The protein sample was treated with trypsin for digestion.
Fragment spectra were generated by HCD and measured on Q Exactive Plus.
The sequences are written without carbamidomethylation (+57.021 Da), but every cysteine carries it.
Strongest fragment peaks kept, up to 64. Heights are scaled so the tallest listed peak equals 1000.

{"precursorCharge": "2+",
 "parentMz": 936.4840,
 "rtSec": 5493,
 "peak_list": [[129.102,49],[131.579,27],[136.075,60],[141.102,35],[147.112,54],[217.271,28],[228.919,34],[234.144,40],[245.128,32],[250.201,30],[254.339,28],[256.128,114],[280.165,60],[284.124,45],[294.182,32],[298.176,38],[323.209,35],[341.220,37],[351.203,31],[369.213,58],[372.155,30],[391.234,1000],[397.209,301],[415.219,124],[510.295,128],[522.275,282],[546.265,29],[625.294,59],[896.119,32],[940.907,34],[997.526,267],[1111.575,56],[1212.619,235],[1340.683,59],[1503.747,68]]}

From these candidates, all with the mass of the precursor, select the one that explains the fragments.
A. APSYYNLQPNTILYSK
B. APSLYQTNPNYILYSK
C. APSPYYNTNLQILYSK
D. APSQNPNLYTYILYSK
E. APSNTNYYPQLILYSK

APSLYQTNPNYILYSK, labeled B. b and y ions matched in the spectrum: 5 for A, 11 for B, 5 for C, 5 for D and 5 for E.

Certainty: 99%
Peak assignments: {"y1-H2O": 129.102, "Y immonium": 136.075, "a2": 141.102, "y1": 147.112, "y2": 234.144, "b3": 256.128, "internal PSL-H2O": 280.165, "internal PSL": 298.176, "a4": 341.220, "b4-H2O": 351.203, "b4": 369.213, "y3": 397.209, "y4": 510.295, "y8": 997.526, "y9": 1111.575, "y10": 1212.619, "y11": 1340.683, "y12": 1503.747}